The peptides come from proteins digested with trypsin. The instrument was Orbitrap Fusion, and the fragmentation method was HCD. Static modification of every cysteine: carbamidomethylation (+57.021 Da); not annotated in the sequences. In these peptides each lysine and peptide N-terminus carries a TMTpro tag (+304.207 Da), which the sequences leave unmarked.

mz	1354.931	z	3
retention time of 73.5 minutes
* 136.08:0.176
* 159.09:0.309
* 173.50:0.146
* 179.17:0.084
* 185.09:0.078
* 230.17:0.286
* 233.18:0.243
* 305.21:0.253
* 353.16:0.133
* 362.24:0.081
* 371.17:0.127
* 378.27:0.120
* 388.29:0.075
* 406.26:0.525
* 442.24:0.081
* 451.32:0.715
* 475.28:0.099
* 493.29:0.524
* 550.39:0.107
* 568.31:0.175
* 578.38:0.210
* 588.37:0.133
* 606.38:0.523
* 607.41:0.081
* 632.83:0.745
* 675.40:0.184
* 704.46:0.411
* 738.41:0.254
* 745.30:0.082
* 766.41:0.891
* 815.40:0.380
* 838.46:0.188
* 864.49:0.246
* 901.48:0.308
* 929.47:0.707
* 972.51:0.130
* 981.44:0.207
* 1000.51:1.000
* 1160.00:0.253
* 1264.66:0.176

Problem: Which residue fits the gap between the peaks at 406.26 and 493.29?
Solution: The observed gap, 87.03, agrees with the residue mass of serine (S), 87.03.

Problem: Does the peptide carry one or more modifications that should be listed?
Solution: Nope.

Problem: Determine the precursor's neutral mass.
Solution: 4061.771 Da, found by subtracting 1.00728 from the m/z and multiplying the difference by 3.

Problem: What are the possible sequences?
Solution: {"TSLCYAPSWVCDGANDCGDYSDERDCPGVK": "very strong, 99%"}

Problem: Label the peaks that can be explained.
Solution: immonium Y = 136.08, immonium W = 159.09, internal PS = 185.09, intact tag = 305.21, internal PSW-18 = 353.16, internal PSW = 371.17, a1 = 378.27, b1 = 406.26, y1 = 451.32, b2-18 = 475.28, b2 = 493.29, y2 = 550.39, y7^2 = 568.31, a3 = 578.38, b3-18 = 588.37, b3 = 606.38, y3 = 607.41, y8^2 = 632.83, y4 = 704.46, a4 = 738.41, internal PSWVCD = 745.30, b4 = 766.41, y11^2 = 815.40, y5 = 864.49, a5 = 901.48, b5 = 929.47, a6 = 972.51, y14^2 = 981.44, b6 = 1000.51, y18^2 = 1160.00, y8 = 1264.66

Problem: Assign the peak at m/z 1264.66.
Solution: m/z 1264.66 is y8: the last 8 residues (ERDCPGVK), charge 1+.

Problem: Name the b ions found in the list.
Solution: b1, b2, b3, b4, b5 and b6.

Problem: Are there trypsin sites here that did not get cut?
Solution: It contains 1, located after R24.